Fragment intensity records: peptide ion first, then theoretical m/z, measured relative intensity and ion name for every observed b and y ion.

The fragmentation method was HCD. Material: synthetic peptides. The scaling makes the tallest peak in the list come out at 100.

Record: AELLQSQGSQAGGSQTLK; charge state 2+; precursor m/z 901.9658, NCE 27
147.113: 11 y1+
201.087: 35 b2+
260.197: 8 y2+
314.171: 100 b3+
361.245: 12 y3+
427.255: 38 b4+
489.303: 9 y4+
555.314: 16 b5+
576.335: 8 y5+
624.813: 2 y13++
633.357: 11 y6+
642.346: 14 b6+
688.842: 10 y14++
690.378: 42 y7+
745.384: 12 y15++
761.415: 34 y8+
770.404: 6 b7+
801.926: 8 y16++
827.426: 5 b8+
889.474: 14 y9+
914.458: 2 b9+
976.506: 21 y10+
1033.527: 71 y11+
1042.516: 3 b10+
1113.553: 6 b11+
1161.586: 22 y12+
1248.618: 79 y13+
1376.676: 30 y14+
1489.760: 7 y15+

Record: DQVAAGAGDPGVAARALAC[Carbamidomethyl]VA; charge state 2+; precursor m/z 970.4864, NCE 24
244.093: 47 b2+
343.161: 50 b3+
349.154: 22 y3+
414.198: 45 b4+
420.191: 8 y4+
485.235: 45 b5+
542.257: 27 b6+
613.294: 42 b7+
670.315: 11 b8+
728.372: 7 y16++
760.894: 7 b17++
785.342: 24 b9+
796.413: 16 b18++
799.409: 12 y18++
831.451: 18 y8+
848.944: 9 y19++
876.428: 38 b19++
902.488: 32 y9+
925.963: 45 b20++
1038.485: 12 b12+
1109.522: 9 b13+
1155.630: 100 y12+
1270.657: 14 y13+
1327.679: 26 y14+
1398.716: 8 y15+
1455.737: 25 y16+
1520.782: 6 b17+
1526.774: 9 y17+

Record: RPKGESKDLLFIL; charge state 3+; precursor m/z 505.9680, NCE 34
132.102: 75 y1+
245.186: 30 y2+
254.161: 19 b2+
284.664: 1 b5++
382.256: 7 b3+
392.227: 8 b7++
439.278: 1 b4+
449.741: 21 b8++
506.283: 67 b9++
562.825: 80 b10++
568.320: 9 b5+
636.359: 100 b11++
655.352: 5 b6+
692.901: 6 b12++
733.449: 1 y6+
783.447: 9 b7+
898.474: 14 b8+
948.576: 2 y8+
1011.558: 12 b9+
1124.642: 7 b10+

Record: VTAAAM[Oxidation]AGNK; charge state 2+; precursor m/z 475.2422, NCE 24
201.123: 54 b2+
375.184: 23 y8++
425.708: 21 y9++
607.287: 52 y6+
678.324: 30 y7+
749.361: 100 y8+
850.409: 23 y9+

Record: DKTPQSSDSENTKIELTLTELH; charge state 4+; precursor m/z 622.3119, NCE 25
156.077: 57 y1+
244.129: 23 b2+
250.129: 13 y4++
269.161: 15 y2+
285.648: 17 b5++
306.671: 15 y5++
329.164: 9 b6++
345.177: 21 b3+
357.195: 13 y6++
372.680: 4 b7++
398.203: 15 y3+
413.737: 4 y7++
430.193: 7 b8++
442.230: 3 b4+
473.709: 5 b9++
499.251: 100 y4+
538.231: 4 b10++
543.289: 3 y14+++
554.260: 11 b15+++
570.288: 22 b5+
598.848: 9 y10++
610.642: 11 y16+++
612.335: 52 y5+
625.637: 12 b17+++
645.776: 4 b12++
649.372: 9 y11++
657.320: 13 b6+
682.339: 6 y18+++
706.393: 33 y12++
709.823: 8 b13++
713.383: 40 y6+
714.690: 12 y19+++
744.352: 5 b7+
748.373: 16 y20+++
766.365: 14 b14++
770.914: 14 y13++
814.430: 42 y14++
826.467: 11 y7+
830.887: 44 b15++
859.379: 8 b8+
871.944: 34 y15++
887.429: 31 b16++
915.460: 13 y16++
937.953: 23 b17++
955.509: 5 y8+
958.976: 27 y17++
994.495: 5 b18++

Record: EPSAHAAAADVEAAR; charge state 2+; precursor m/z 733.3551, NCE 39
175.119: 41 y1+
227.103: 1 b2+
246.156: 6 y2+
314.135: 2 b3+
317.193: 33 y3+
385.172: 3 b4+
446.236: 8 y4+
522.231: 6 b5+
541.273: 17 y11++
545.304: 72 y5+
575.262: 20 b12++
576.791: 1 y12++
593.268: 5 b6+
620.307: 2 y13++
646.299: 12 b14++
660.331: 11 y6+
664.305: 2 b7+
668.834: 3 y14++
731.368: 21 y7+
735.342: 1 b8+
802.405: 38 y8+
873.442: 81 y9+
921.406: 1 b10+
944.480: 100 y10+
1020.474: 1 b11+
1081.538: 23 y11+
1152.576: 5 y12+
1239.608: 10 y13+

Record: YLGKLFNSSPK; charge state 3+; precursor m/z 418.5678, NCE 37
147.113: 21 y1+
244.166: 100 y2+
277.155: 3 b2+
331.198: 22 y3+
418.230: 15 y4+
460.764: 3 y8++
489.274: 3 y9++
532.273: 23 y5+
679.341: 52 y6+
792.425: 46 y7+
920.520: 1 y8+
977.541: 4 y9+

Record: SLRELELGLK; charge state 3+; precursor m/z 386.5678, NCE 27
147.113: 67 y1+
159.113: 1 y3++
179.116: 2 b3++
201.123: 11 b2+
215.655: 10 y4++
243.637: 9 b4++
260.197: 23 y2+
300.179: 3 b5++
317.218: 100 y3+
336.718: 1 y6++
357.224: 13 b3+
364.701: 5 b6++
421.243: 1 b7++
430.302: 98 y4+
449.753: 1 b8++
479.290: 77 y8++
486.267: 51 b4+
535.832: 34 y9++
559.345: 34 y5+
599.351: 53 b5+
672.429: 3 y6+
728.394: 56 b6+
801.472: 1 y7+
841.478: 1 b7+
898.499: 3 b8+

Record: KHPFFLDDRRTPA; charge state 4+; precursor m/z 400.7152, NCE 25
133.584: 1 b2++
187.108: 3 y2+
255.645: 1 b4++
266.161: 10 b2+
288.155: 1 y3+
300.682: 18 y5++
329.179: 2 b5++
358.196: 100 y6++
363.214: 2 b3+
364.193: 4 y9+++
385.721: 1 b6++
415.709: 24 y7++
443.235: 9 b7++
445.567: 68 y11+++
472.251: 74 y8++
491.253: 2 y12+++
500.748: 1 b8++
510.282: 4 b4+
545.786: 91 y9++
619.320: 20 y10++
657.351: 2 b5+
667.846: 4 y11++